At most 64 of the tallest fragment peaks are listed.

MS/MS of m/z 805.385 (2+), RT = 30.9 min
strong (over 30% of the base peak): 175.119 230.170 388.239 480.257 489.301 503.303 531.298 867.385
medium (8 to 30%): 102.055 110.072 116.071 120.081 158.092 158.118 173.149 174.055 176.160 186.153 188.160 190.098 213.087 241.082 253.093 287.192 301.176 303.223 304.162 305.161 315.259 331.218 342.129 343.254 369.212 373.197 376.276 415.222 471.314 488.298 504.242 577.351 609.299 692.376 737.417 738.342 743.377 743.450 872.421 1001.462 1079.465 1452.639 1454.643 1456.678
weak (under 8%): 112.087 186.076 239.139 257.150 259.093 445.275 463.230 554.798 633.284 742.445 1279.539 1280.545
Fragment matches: y1 at 175.119; y4 at 480.257; y5 at 609.299; y6 at 738.342; y7 at 867.385; y9 at 1079.465; y11 at 1279.539; b1 at 331.218; b2 at 388.239; b3 at 531.298; b5 at 743.377; b6 at 872.421; b7 at 1001.462; y1-NH3 at 158.092; y2-NH3 at 305.161; y4-NH3 at 463.230; a1 at 303.223; a3 at 503.303; int. PDE at 342.129; imm. E at 102.055; imm. R-NH3 at 112.087; imm. F at 120.081; whole tag at 230.170; y11 13C at 1280.545
Shortlist:
1. (+229.16)-TGE(+14.02)PDEEEGTFR, 90%
Modifications: a TMT 6/10/11-plex tag on the N-terminus and methylation on E3
Chemical formula: C65[13C]4H105N16[15N]O27
Theoretical neutral mass: 1608.7470 Da
Cleavages seen: 8 of 11
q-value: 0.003
From protein: Phospholemman (Fxyd1, Q9Z239)
Residues: 70-81
Neutral mass: 1608.755 Da

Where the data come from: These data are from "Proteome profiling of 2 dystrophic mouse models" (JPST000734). The sample was obtained from Mus musculus. For digestion, trypsin was used. Data were collected with HCD fragmentation on Q Exactive.